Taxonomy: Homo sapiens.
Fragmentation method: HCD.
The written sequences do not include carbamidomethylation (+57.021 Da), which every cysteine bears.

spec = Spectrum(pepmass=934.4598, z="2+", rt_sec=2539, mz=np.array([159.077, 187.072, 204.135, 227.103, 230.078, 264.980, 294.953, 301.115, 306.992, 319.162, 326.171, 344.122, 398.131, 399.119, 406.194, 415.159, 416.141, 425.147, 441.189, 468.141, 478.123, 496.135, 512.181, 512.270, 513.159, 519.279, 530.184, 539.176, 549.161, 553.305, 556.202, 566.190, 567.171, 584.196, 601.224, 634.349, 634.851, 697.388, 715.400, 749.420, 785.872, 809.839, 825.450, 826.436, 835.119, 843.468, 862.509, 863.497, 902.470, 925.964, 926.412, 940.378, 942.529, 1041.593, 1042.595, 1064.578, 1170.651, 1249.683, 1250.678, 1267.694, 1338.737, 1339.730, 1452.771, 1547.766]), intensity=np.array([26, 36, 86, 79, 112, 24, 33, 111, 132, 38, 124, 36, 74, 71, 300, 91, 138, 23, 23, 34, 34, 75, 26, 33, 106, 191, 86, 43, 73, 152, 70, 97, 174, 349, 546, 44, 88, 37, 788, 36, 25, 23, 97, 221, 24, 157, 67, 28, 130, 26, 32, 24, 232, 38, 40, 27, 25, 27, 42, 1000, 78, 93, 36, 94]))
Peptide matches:
* DANDNAPEVVQPVLSDGK: 99%
Modifications: none
Precursor error: +4.9 ppm
Share of listed intensity explained: 75%
Precursor neutral mass: 1866.905 Da
Order not fixed by the main ion series: D1-A2, P7-E8, V10-Q11, P12-V13, G17-K18
Peak labels:
a2: 159.08
b2: 187.07
y2: 204.14
int(PE): 227.10
int(ND): 230.08
b3: 301.12
y3: 319.16
int(PEV): 326.17
int(NDN): 344.12
b4-H2O: 398.13
b4-NH3: 399.12
y4: 406.19
int(ANDN): 415.16
b4: 416.14
int(PVLSD): 512.27
b5-NH3: 513.16
y5: 519.28
b5: 530.18
b6-NH3: 584.20
b6: 601.22
y12++: 634.35
y7-H2O: 697.39
y7: 715.40
y8-H2O: 825.45
y8-NH3: 826.44
y9: 942.53
y10: 1041.59
y10 isotope: 1042.60
y12-H2O: 1249.68
y12-NH3: 1250.68
y12: 1267.69
y13: 1338.74
y13 isotope: 1339.73
y14: 1452.77